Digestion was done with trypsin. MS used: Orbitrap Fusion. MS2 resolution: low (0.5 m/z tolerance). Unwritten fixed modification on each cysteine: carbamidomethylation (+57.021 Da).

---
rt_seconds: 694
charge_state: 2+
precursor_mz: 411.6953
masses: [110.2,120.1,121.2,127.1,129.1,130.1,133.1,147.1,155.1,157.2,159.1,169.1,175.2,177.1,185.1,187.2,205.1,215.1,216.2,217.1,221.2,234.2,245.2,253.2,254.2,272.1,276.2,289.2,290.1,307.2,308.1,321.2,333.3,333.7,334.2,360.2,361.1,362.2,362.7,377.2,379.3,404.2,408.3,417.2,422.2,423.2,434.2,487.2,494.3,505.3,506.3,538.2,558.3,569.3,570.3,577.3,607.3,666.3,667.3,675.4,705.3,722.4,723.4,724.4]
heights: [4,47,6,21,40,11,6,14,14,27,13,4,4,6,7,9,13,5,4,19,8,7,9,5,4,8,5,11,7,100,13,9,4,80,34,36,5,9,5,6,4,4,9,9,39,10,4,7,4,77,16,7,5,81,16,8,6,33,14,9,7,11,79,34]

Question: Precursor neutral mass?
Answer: That works out to 821.376 Da: (m/z − 1.00728) × 2.

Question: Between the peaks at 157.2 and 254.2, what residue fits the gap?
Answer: It works out to 97.0, which fits proline (P) (residue mass 97.1).

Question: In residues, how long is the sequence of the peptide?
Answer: Number of residues: 7.

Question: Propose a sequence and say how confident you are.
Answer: VGPFDCK - 99%

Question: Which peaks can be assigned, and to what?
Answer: 120.1 = imm(F), 129.1 = a_2, 147.1 = y_1, 157.2 = b_2, 254.2 = b_3, 289.2 = y_2-H2O, 307.2 = y_2, 333.7 = y_5++, 362.2 = y_6++, 404.2 = y_3-H2O, 422.2 = y_3, 423.2 = y_3 isotope, 569.3 = y_4, 570.3 = y_4 isotope, 666.3 = y_5, 667.3 = y_5 isotope, 705.3 = y_6-H2O, 723.4 = y_6, 724.4 = y_6 isotope

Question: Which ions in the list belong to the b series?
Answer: b2 and b3.